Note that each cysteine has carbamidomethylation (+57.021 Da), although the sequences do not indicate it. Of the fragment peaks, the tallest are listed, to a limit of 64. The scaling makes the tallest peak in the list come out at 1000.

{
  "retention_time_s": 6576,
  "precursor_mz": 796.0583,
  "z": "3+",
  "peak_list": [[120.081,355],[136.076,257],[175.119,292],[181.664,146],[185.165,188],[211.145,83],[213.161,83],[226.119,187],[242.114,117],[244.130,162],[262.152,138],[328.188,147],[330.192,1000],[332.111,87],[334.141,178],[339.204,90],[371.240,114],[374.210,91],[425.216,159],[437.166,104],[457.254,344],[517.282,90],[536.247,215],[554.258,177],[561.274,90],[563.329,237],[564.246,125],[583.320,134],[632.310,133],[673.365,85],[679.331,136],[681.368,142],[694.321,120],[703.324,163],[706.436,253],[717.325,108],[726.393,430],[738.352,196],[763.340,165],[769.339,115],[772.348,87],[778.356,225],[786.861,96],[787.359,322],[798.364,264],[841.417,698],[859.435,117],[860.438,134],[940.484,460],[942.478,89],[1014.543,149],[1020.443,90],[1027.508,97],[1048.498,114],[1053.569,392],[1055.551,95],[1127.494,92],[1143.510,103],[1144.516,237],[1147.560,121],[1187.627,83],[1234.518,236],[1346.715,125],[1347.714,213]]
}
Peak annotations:
mz,ion
175.119,y1
563.329,y5
726.393,y6
841.417,y7
940.484,y8
1053.569,y9
437.166,b4
1234.518,b12
787.359,b8-H2O
328.188,DVL internal
120.081,Imm-F
136.076,Imm-Y
Peptide call: YDGTPGTIADQDVLVDYGAFLR
Certainty: 90%
Other contenders: none
Elemental formula: C107H160N26O36
Calculated monoisotopic mass: 2385.1489 Da
Mass error: +1.8 ppm
Intensity explained: 33%
Bonds covered: 8 of 21
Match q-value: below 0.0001
Protein match: Probable phosphomannomutase PmmA (PMM) (Phosphomannose mutase) (pmmA, O86374)
Protein positions: 144-165
Species: Mycobacterium tuberculosis
Apparently also in the isolation window: AATLPIYVHAPYLINLASANNR (3+, m/z 794.77): b3 244.130, y5 561.274, y6 632.310, y8 859.435

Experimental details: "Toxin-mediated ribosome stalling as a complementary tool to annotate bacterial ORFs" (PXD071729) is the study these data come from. Sample source (organism): Mycobacterium tuberculosis H37Rv. Protease: trypsin. The instrument used was Orbitrap Eclipse.